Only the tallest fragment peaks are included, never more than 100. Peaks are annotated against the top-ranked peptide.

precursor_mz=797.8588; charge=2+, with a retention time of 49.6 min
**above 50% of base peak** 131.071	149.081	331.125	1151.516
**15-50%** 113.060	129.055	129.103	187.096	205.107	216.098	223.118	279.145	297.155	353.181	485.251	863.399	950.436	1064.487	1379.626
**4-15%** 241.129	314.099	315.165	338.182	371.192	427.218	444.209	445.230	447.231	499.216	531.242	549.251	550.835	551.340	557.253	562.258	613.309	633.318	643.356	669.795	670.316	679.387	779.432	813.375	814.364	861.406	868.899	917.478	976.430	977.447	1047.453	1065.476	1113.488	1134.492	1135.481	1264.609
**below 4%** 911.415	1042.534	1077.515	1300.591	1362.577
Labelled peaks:
- y2, 338.182
- y3, 485.251
- y4, 613.309
- y6, 863.399
- y7, 950.436
- y8, 1064.487
- y9, 1151.516
- y10, 1264.609
- y11, 1379.626
- b2, 216.098
- b3, 331.125
- b4, 444.209
- b5, 531.242
- y8-NH3, 1047.453
- y9-NH3, 1134.492
- b3-NH3, 314.099
- int(LSN-H2O), 297.155
- int(LSN), 315.165
Plausible peptides:
- SQDLSNSSYQFYR (99%)
Elemental formula: C69H99N19O25
Mass error: -1.8 ppm
Explained intensity: 36%
Cleavages seen: 9 of 12
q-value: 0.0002
From protein: SNARE protein, putative (PF3D7_1324700, C0H5D3)
Location: 197-209
Organism: Plasmodium falciparum
Measured neutral mass: 1593.703 Da
Residues the ladder does not order: S1-Q2, S8-Y9, Y12-R13

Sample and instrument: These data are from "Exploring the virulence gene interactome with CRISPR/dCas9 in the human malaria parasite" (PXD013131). Species sampled: Plasmodium falciparum 3D7. The study identifies proteins associated with var virulence gene regulatory elements in Plasmodium falciparum by targeting a tagged, catalytically inactive Cas9 to var promoters or introns, cross-linking, and immunoprecipitating chromatin for label-free proteomics. A non-targeted dCas9 strain served as background control, with replicate immunoprecipitations per strain. Experimental condition: strain: 3D7. Proteolytic enzyme: trypsin. Note that the data were acquired on Q Exactive HF-X with HCD fragmentation.